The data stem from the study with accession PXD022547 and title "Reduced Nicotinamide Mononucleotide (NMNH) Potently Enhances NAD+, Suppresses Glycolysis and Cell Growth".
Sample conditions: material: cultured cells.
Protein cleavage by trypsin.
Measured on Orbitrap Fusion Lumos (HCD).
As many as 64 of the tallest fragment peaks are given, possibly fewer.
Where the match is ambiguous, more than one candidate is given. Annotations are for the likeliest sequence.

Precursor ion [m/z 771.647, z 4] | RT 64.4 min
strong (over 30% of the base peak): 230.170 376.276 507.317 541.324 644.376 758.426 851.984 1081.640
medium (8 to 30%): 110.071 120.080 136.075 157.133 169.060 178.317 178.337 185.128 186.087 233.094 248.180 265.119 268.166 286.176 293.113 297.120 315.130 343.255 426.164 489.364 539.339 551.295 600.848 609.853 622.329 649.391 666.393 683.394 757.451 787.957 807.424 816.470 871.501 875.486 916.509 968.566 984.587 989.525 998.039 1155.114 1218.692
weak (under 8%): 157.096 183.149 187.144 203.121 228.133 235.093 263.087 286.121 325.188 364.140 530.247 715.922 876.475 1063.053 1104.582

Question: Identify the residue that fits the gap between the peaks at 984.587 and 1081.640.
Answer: The residue mass of proline (P) is 97.053, which matches the gap of 97.053.

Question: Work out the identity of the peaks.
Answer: 376.276: y1 +K(tmt) | 507.317: y2 +M | 644.376: y3 +H | 871.501: y5 +NL | 984.587: y6 +L | 1081.640: y7 +P | 541.324: y7^2 | 1218.692: y8 +H | 609.853: y8^2 | 666.393: y9^2 +I | 715.922: y10^2 +V | 787.957: y12^2 +GS | 816.470: y13^2 +G | 851.984: y14^2 +A | 916.509: y15^2 +E | 998.039: y16^2 +Y | 185.128: b2 +LA | 286.176: b3 +T | 989.525: y16-NH3^2 | 268.166: b3-H2O | 530.247: b5-H2O | 157.133: a2 | 186.087: internal QG | 228.133: internal VQ | 233.094: internal TM | 235.093: internal MM-CO | 263.087: internal MM | 265.119: internal EY-CO | 293.113: internal EY | 297.120: internal GQE-H2O | 315.130: internal GQE | 325.188: internal PLN | 110.071: imm. H | 136.075: imm. Y | 230.170: cleaved tag

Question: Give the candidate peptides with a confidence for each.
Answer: LATMMVQGQEYEAGGSVIHPLNLHMK(tmt), 0.99

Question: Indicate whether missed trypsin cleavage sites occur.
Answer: No.